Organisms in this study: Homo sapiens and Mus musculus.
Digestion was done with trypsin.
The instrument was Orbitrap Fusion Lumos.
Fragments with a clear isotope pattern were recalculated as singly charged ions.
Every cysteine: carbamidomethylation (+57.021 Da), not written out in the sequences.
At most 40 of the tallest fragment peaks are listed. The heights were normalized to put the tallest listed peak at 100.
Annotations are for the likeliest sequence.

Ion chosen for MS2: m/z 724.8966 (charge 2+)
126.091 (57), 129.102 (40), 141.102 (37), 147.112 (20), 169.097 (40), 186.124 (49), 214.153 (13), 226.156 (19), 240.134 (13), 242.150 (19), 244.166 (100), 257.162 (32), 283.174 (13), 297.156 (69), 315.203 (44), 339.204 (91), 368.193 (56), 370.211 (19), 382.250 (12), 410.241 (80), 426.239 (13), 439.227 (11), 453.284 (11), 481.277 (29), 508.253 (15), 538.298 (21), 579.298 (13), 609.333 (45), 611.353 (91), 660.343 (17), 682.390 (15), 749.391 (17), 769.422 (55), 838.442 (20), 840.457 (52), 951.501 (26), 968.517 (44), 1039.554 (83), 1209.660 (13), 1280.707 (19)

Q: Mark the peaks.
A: 147.112 = y1, 244.166 = y2, 315.203 = y3, 611.353 = y6, 682.390 = y7, 769.422 = y8, 840.457 = y9, 968.517 = y10, 1039.554 = y11, 1209.660 = y12, 1280.707 = y13, 169.097 = b2, 240.134 = b3, 410.241 = b4, 481.277 = b5, 609.333 = b6, 838.442 = b9, 129.102 = y1-H2O, 226.156 = y2-H2O, 426.239 = y4-NH3, 749.391 = b8-H2O, 141.102 = a2, 453.284 = a5, 214.153 = internal AK[Acetyl]-CO, 242.150 = internal AK[Acetyl], 297.156 = internal PAQ, 339.204 = internal PAK[Acetyl], 368.193 = internal APAQ, 370.211 = internal K[Acetyl]AQ, 538.298 = internal PAK[Acetyl]AQ, 126.091 = imm(K(ac)-NH3)

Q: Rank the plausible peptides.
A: APAK[Acetyl]AQASAPAQAPK
Probability correct: 90%

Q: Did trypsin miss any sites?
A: None were missed.

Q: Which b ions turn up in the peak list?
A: b2, b3, b4, b5, b6 and b9.